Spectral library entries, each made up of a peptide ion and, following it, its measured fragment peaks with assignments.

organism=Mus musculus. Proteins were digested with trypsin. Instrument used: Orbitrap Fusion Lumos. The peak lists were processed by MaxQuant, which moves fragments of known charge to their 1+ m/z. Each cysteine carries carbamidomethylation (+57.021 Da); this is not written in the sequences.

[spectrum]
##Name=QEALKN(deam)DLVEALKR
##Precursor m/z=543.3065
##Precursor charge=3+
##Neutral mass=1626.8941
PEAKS
110.071 65
120.081 571
129.102 211
136.075 221
143.118 59
147.113 73
175.118 154 <y1>
197.128 49
201.123 50
207.112 77
217.081 60
228.133 146
233.165 299
235.108 49
261.158 105
267.148 217
308.692 58 <y5²⁺>
329.144 106 <b3>
358.226 152 <y6²⁺>
414.767 79 <y7²⁺>
416.297 140 <y3>
449.233 48
459.196 44
486.217 91
487.334 238 <y4>
531.558 57
533.762 109
563.278 288
570.285 76
596.798 47
602.313 60
602.820 76
616.377 885 <y5>
634.317 254
660.370 101
691.775 66
695.317 134
698.303 70
715.447 82 <y6>
718.399 55 <b13-H2O²⁺>
740.366 71
755.806 44
764.320 129
783.356 62 <b7-NH3>
823.356 198
824.361 773
859.315 245
868.399 67
896.437 151 <b8-NH3>
913.460 82 <b8>
971.428 472
973.361 215
1014.554 181
1028.600 73
1058.584 151 <y9>
1085.482 914
1186.678 291 <y10>
1294.562 586
1332.659 595
1370.798 338 <y12>
1393.580 819
1399.571 470
1423.603 1000
1480.611 259
Conf.: confident, 98%

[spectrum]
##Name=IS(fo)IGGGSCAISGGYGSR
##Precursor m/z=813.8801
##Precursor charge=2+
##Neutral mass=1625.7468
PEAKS
129.102 11
175.119 29 <y1>
178.292 31
183.113 20
201.123 12 <a2>
229.118 51 <b2>
296.196 93
297.155 42
319.172 80 <y3>
325.151 13
337.150 14
343.160 11 <internal S(fo)IGG>
354.175 57
365.216 13
382.172 15
423.198 25
441.209 14
467.261 12
482.234 32 <y4>
490.170 13
513.314 12
539.257 52 <y5>
542.823 13
564.241 14
575.259 30
585.246 30
588.298 24
596.278 249 <y6>
603.255 52
614.771 12 <y13²⁺>
655.252 17
672.277 52
683.309 1000 <y7>
716.336 11
717.341 29
782.366 16
785.362 68
796.394 452 <y8>
820.921 26
831.362 27 <b9>
867.430 362 <y9>
887.448 33
898.442 14
1027.460 375 <y10>
1057.556 65
1084.633 20
1114.492 278 <y11>
1171.512 338 <y12>
1228.533 469 <y13>
1267.541 25 <y14-H2O>
1284.678 19
1285.556 967 <y14>
1380.626 18 <y15-H2O>
1398.640 330 <y15>
1468.662 12
1495.650 16 <y16-H2O>
1513.666 128 <y16>
1608.737 140
1626.736 438
Conf.: fairly confident, 90%

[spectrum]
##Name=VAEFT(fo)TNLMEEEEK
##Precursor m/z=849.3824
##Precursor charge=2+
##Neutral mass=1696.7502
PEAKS
112.096 12
115.658 18
117.549 12
119.570 12
120.081 28 <imm(F)>
129.102 52 <y1-H2O>
131.088 15
132.457 16
136.076 35
143.118 215 <a2>
147.113 39 <y1>
161.820 15
171.113 435 <b2>
173.092 24 <internal AE-CO>
175.118 27
183.112 17
201.087 72 <internal AE>
228.134 16 <internal NL>
231.111 49
249.124 36
276.168 158
286.160 18
300.155 322 <b3>
314.349 19
348.155 38 <internal AEF>
387.186 28 <y3-H2O>
405.196 22 <y3>
440.212 23
534.240 90 <y4>
663.283 273 <y5>
684.865 21
794.324 519 <y6>
796.409 69
822.417 28
828.628 20
843.776 37
844.642 20
904.438 30 <b8>
907.404 250 <y7>
955.538 48
1021.451 306 <y8>
1039.239 26
1070.537 22
1090.328 23
1105.463 23 <y9-NH3>
1122.497 384 <y9>
1200.643 197
1215.525 22
1233.528 615 <y10-H2O>
1251.541 358 <y10>
1381.585 22 <y11-NH3>
1398.605 1000 <y11>
1527.652 365 <y12>
1598.691 78 <y13>
2207.109 289
2271.109 175
Conf.: fairly confident, 90%

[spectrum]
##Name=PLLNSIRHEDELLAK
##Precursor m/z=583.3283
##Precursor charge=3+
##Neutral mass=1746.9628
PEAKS
120.081 30
129.102 52 <y1-H2O>
130.086 22 <y1-NH3>
147.113 43 <y1>
159.113 25
183.149 162 <a2>
187.107 30
211.144 107 <b2>
218.149 46 <y2>
233.165 23
547.764 16
573.358 14 <y5>
605.322 19
606.329 24
649.297 14
695.374 21
719.411 13
774.904 10
819.397 11
824.413 21
846.465 11
847.470 54
923.480 29
965.485 25
977.474 13
978.508 84
1175.613 26 <b10>
1207.602 72
1304.656 123 <b11>
1310.705 40 <y11>
1320.693 37
1391.722 28
1417.739 191 <b12>
1424.745 216 <y12>
1503.828 65
1520.808 40 <y13-NH3>
1530.823 69 <b13>
1537.830 1000 <y13>
1562.753 39
1601.860 68 <b14>
1650.914 381 <y14>
Conf.: confident, 99%